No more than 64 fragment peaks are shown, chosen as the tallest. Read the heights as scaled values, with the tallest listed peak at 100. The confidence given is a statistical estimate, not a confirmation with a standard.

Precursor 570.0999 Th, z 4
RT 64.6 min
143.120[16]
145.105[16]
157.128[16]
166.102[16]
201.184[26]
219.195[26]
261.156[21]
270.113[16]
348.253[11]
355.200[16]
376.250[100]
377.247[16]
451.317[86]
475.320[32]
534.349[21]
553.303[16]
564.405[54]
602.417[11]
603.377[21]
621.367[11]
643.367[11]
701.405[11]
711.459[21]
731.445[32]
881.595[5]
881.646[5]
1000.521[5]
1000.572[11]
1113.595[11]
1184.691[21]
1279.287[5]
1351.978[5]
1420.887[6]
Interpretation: [+304.2054]-AVQQPDGLAVLGIFLK[+304.2054]
Posterior probability: 99%
Modifications: an iTRAQ 8-plex tag on the N-terminus and an iTRAQ 8-plex tag on K16 | Elemental formula: C92[13C]14H177N25[15N]2O27 | Precursor mass error: -0.6 ppm | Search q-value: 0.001 | Protein: Carbonic anhydrase 2 (CA2, P00918) | Precursor neutral mass: 2276.370 Da | Order taken from the database: P5-G7, L8-I13
Labelled peaks:
348.253  a1
376.250  b1
451.317  y1
475.320  b2
553.303  int. PDGLAV
564.405  y2
603.377  b3
711.459  y3
731.445  b4
1000.521  b7

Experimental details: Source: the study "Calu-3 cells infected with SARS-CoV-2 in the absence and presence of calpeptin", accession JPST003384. The sample was sourced from Homo sapiens. Experimental condition: strain: Calu-3; material: cells. Protein cleavage by trypsin. Analysis was carried out on TripleTOF 5600.